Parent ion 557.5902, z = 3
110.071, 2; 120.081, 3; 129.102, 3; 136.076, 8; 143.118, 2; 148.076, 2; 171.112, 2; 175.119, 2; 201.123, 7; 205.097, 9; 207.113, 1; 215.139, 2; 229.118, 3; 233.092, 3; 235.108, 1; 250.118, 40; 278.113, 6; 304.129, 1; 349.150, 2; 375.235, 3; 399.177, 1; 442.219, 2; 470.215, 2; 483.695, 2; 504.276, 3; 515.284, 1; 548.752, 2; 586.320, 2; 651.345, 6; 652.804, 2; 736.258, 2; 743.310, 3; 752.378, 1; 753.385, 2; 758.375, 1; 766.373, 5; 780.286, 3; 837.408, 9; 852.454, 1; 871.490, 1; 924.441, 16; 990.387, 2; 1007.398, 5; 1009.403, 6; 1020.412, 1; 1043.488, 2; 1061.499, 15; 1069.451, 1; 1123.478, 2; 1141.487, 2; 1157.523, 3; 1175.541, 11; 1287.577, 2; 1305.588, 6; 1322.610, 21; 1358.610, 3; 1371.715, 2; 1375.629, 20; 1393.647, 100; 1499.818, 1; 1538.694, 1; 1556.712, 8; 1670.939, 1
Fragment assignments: imm H (110.071) | imm F (120.081) | imm Y (136.076) | y1 (175.119) | int. TV (201.123) | int. YA-28 (207.113) | int. YA (235.108) | a2 (250.118) | b2 (278.113) | b3 (349.150) | y3 (375.235) | int. FNH (399.177) | int. AFNH (470.215) | y4 (504.276) | y5 (651.345) | y11-18(2+) (652.804) | y6 (766.373) | y7 (837.408) | y8 (924.441) | b9 (1020.412) | y9-18 (1043.488) | y9 (1061.499) | y10-18 (1157.523) | y10 (1175.541) | y11-17 (1305.588) | y11 (1322.610) | y12-18 (1375.629) | y12 (1393.647) | y13-18 (1538.694) | y13 (1556.712)
Likeliest peptide: (+57.02)-GYAFNHSADFETVR
Confidence in the match: 0.85
Competing matches: none in contention
Modified residues: carbamidomethylation on the N-terminus | Precursor error: +0.2 ppm | Bond coverage: 12 of 13 | Neutral mass: 1669.749 Da | Order not fixed by the main ion series: T12-V13

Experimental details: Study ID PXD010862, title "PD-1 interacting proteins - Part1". Organism(s): Mus musculus. The sample: material: CD4+ effector T cells; extract: Strep-Tactin affinity purification of PD-1 complexes. Cleaved with trypsin. Recorded on Orbitrap Fusion Lumos. Where isotope peaks gave a fragment's charge, it was converted to its singly charged m/z.